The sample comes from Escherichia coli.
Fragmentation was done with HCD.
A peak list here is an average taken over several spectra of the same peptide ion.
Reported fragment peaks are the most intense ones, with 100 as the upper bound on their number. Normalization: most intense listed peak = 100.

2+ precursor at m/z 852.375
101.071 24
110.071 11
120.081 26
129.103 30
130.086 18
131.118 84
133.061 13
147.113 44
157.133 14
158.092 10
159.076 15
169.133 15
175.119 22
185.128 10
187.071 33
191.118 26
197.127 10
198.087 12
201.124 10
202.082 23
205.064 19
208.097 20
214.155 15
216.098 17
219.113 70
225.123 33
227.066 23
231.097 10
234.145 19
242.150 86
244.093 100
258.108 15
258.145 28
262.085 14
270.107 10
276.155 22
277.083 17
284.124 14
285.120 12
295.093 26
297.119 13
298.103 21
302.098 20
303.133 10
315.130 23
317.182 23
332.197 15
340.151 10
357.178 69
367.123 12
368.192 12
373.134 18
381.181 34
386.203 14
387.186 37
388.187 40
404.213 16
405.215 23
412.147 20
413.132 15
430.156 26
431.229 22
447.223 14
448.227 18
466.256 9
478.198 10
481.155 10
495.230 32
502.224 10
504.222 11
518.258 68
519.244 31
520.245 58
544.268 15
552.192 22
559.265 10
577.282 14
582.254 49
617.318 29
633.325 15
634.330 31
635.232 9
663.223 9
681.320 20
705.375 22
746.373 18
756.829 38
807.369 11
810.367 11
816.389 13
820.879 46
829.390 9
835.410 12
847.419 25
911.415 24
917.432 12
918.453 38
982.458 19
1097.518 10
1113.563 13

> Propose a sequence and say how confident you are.
IQDAD(+15.99)YATEVSNM(+15.99)SK [99%]

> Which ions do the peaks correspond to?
{"101.071": "immonium Q", "129.103": "y1-H2O", "130.086": "y1-NH3", "147.113": "y1", "214.155": "a2", "225.123": "b2-NH3", "234.145": "y2", "242.150": "b2", "315.130": "QDA internal", "317.182": "y3-CH4SO", "340.151": "b3-NH3", "357.178": "b3", "381.181": "y3", "431.229": "y4-CH4SO", "478.198": "y4-NH3", "481.155": "DAD(+15.99)Y internal", "518.258": "y5-CH4SO", "582.254": "y5", "617.318": "y6-CH4SO", "681.320": "y6", "746.373": "y7-CH4SO", "810.367": "y7", "847.419": "y8-CH4SO", "911.415": "y8", "918.453": "y9-CH4SO", "982.458": "y9"}

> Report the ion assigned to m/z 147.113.
Ion: y1. m/z: 147.113. Corresponds to the last residue (K), charge 1+.

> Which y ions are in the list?
y1, y2, y3, y5, y6, y7, y8 and y9.

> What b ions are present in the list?
b2 and b3.